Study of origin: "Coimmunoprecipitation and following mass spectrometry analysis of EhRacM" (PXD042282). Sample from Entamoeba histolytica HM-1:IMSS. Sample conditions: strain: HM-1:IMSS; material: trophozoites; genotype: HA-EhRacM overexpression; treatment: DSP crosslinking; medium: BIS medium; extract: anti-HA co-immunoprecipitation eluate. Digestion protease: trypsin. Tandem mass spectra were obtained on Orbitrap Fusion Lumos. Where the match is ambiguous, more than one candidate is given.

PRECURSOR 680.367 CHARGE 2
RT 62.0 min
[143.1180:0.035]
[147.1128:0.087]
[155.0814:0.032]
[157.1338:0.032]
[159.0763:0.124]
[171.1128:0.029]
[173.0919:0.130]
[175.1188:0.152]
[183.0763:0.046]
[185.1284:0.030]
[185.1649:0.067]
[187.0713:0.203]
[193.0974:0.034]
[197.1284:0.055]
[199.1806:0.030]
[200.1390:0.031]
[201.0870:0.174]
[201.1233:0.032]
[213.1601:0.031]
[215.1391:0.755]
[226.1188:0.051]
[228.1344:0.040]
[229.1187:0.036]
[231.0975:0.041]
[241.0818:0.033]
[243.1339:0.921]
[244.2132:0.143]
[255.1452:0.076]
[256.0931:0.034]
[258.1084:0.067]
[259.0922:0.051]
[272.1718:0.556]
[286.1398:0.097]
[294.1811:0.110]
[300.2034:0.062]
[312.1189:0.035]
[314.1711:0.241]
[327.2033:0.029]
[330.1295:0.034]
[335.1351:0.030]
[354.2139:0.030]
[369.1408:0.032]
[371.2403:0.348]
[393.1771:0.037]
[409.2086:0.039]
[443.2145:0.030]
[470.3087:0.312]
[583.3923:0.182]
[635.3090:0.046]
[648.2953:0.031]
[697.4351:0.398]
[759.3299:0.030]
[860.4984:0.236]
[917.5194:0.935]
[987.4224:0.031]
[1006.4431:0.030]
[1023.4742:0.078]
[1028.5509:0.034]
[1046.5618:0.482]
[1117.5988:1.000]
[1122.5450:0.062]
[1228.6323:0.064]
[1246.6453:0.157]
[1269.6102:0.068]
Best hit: LEAEGYNLVVPR
Confidence: 99%
Other contenders: none close
Formula: C61H98N16O19; Calculated monoisotopic mass: 1358.7194 Da; Bond coverage: 11 of 11; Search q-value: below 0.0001; Source protein: Orn/Arg/Lys decarboxylase, putative (EHI_098380, C4LXC0); Protein positions: 112-123
Ion assignments: int. EA-CO (173.0919), y1 (175.1188), int. EA-H2O (183.0763), int. LV-CO (185.1649), int. VP (197.1284), int. NL-CO (200.1390), int. EA (201.0870), int. LV (213.1601), a2 (215.1391), int. NL (228.1344), b2 (243.1339), y2-NH3 (255.1452), int. AEG (258.1084), y2 (272.1718), int. EAE-H2O (312.1189), b3 (314.1711), int. NLV (327.2033), int. EAE (330.1295), int. GYN (335.1351), y3-NH3 (354.2139), y3 (371.2403), b4 (443.2145), y4 (470.3087), y5 (583.3923), y6 (697.4351), b7-H2O (759.3299), y7 (860.4984), y8 (917.5194), y9-H2O (1028.5509), y9 (1046.5618), y10 (1117.5988), y11-H2O (1228.6323), y11 (1246.6453)
Looks chimeric with: DAVIEGSVFVNNKEEDFK [z=3] - y1 (147.1128), b2 (187.0713), b3 (286.1398), y2 (294.1811), y3 (409.2086), y8 (1023.4742), y9 (1122.5450), y10 (1269.6102)